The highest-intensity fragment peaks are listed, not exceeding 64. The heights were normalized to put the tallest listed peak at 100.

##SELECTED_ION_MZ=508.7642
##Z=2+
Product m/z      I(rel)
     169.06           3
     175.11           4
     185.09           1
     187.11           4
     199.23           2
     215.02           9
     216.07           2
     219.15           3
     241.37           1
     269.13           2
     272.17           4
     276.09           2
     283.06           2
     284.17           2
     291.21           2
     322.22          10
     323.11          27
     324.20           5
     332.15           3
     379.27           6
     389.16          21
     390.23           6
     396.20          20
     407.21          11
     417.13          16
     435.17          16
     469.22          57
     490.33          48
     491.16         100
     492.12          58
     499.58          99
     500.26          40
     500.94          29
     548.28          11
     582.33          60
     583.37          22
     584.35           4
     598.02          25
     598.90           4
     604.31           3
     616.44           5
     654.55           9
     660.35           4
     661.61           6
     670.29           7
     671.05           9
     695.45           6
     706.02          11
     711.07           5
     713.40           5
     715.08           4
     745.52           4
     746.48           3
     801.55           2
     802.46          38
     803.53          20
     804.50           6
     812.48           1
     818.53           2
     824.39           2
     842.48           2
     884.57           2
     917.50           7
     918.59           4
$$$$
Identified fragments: y1 = 175.11; y2 = 322.22; y3 = 469.22; y4 = 582.33; y5 = 745.52; y6 = 802.46; y7 = 917.50; b2 = 215.02; b3 = 272.17; b4 = 435.17; b5 = 548.28; b6 = 695.45; b4-H2O = 417.13; b7-H2O = 824.39; a2 = 187.11; a4 = 407.21; parent-H2O++ = 499.58; y4 isotope = 583.37; y6 isotope = 803.53; y7 isotope = 918.59
Peptide call: VDGYIFFR - confident, 99%
PTMs: none
Elemental formula: C50H69N11O12
Precursor mass error: +1.1 ppm
Bond coverage: 7 of 7
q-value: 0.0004
Precursor neutral mass: 1015.514 Da
Order not shown by the fragments: none

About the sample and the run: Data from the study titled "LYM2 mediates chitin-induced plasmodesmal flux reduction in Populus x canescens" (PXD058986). The sample analysed here came from Populus tremula x Populus alba. Conditions of this sample: strain: INRA 717-1B4; material: leaf; extract: chitin bead affinity pull-down, SDS-PAGE gel slice in-gel tryptic digest. Protease: trypsin. Mass spectrometer: LTQ Orbitrap Velos. Fragment tolerance: 0.5 m/z.